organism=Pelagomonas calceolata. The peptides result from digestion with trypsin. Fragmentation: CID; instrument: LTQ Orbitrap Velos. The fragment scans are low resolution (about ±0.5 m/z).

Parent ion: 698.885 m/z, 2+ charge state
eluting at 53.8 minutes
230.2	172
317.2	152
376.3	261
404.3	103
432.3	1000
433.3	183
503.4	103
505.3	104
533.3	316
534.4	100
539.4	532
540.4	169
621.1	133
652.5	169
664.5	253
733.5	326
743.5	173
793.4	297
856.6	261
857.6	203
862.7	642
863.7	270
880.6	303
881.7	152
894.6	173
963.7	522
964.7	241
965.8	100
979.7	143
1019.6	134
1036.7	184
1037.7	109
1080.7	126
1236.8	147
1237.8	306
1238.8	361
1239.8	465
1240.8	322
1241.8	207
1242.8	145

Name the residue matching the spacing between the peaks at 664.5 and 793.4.
A difference of 128.9 is observed; it matches glutamate (E), residue mass 129.0.

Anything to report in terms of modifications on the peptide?
Yes. Mods: a TMT 6/10/11-plex tag on the N-terminus.

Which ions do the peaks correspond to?
664.5 = y6+; 793.4 = y7+ +E; 894.6 = y8+ +T; 1080.7 = y10+ +SV; 317.2 = b1+ +[TMT6plex]-S; 404.3 = b2+ +S; 503.4 = b3+ +V; 733.5 = b5+ +TE; 880.6 = b6+ +F; 979.7 = b7+ +V; 1036.7 = b8+ +G; 376.3 = a2+; 881.7 = b6+ isotope; 1037.7 = b8+ isotope

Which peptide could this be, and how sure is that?
* [TMT6plex]-SSVTEFVGVSR [0.99]

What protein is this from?
Peptidase S74 domain-containing protein (PECAL_3P26060, A0A8J2SS31), residues 668 to 678 (other genes whose proteins hold it: 2).

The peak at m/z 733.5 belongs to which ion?
At m/z 733.5: b5+, corresponding to the first 5 residues (SSVTE), charge 1+.